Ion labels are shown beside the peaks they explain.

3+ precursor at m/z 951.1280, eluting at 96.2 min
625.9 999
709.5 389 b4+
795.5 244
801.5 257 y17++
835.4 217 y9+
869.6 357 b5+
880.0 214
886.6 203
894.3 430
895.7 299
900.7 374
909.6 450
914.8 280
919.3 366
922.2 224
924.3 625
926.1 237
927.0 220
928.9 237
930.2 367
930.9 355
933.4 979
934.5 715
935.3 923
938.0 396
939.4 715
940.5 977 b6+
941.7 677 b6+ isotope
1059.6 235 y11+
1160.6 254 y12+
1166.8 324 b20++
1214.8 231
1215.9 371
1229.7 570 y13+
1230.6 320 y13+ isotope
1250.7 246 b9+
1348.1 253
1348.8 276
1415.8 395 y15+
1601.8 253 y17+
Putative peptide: [TMTpro]-MSGEC[Carbamidomethyl]APNVSVSVS[Dehydrated]TSHTTISGGGSR (0.15); [TMTpro]-MSGEC[Carbamidomethyl]APNVSVS[Dehydrated]VSTSHTTISGGGSR (0.15)
Measured neutral mass: 2850.362 Da

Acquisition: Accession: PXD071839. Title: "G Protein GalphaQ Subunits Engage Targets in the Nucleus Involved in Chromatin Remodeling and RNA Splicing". The biological material was derived from Homo sapiens. Experimental condition: strain: HEK293A; material: cells; extract: streptavidin pulldown of biotinylated proteins; multiplexed conditions: Galphaq(Q209L)-TurboID, Galphaq(wild type)-TurboID, TurboID-CaaX control. Protein digestion was performed with trypsin. Setup: Orbitrap Fusion, CID. Fragment masses are of low resolution, good to about 0.5 m/z.